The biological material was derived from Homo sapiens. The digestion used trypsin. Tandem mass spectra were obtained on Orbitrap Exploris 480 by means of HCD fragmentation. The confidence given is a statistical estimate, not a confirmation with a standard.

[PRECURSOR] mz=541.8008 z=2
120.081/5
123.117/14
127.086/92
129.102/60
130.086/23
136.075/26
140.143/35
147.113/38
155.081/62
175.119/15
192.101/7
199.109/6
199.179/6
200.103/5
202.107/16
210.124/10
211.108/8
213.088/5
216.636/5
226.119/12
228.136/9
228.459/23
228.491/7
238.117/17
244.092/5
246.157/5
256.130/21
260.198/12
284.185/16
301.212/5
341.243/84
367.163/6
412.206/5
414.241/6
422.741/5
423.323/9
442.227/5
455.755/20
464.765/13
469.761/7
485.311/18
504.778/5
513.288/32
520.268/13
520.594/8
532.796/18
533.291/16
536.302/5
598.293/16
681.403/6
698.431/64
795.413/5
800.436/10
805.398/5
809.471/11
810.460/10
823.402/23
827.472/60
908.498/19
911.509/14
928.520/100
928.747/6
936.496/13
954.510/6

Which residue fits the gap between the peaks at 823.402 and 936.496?
The observed gap, 113.094, agrees with the residue mass of leucine or isoleucine (L/I), 113.084.

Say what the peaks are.
147.113 [y1 +K] | 260.198 [y2 +L] | 485.311 [y4 +PQ] | 698.431 [y6 +GR] | 827.472 [y7 +E] | 414.241 [y7^2] | 928.520 [y8 +T] | 464.765 [y8^2] | 513.288 [y9^2 +P] | 155.081 [b2 +GP] | 256.130 [b3 +T] | 598.293 [b6 +EGR] | 823.402 [b8 +PQ] | 412.206 [b8^2] | 936.496 [b9 +L] | 129.102 [y1-H2O] | 130.086 [y1-NH3] | 681.403 [y6-NH3] | 809.471 [y7-H2O] | 455.755 [y8-H2O^2] | 504.778 [y9-NH3^2] | 238.117 [b3-H2O] | 367.163 [b4-H2O] | 805.398 [b8-H2O] | 127.086 [a2] | 228.136 [a3] | 795.413 [a8] | 908.498 [a9] | 532.796 [parent-H2O^2] | 533.291 [parent-NH3^2] | 199.109 [internal PT] | 226.119 [internal PQ]

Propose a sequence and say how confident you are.
1) GPTEGRPQLK 99%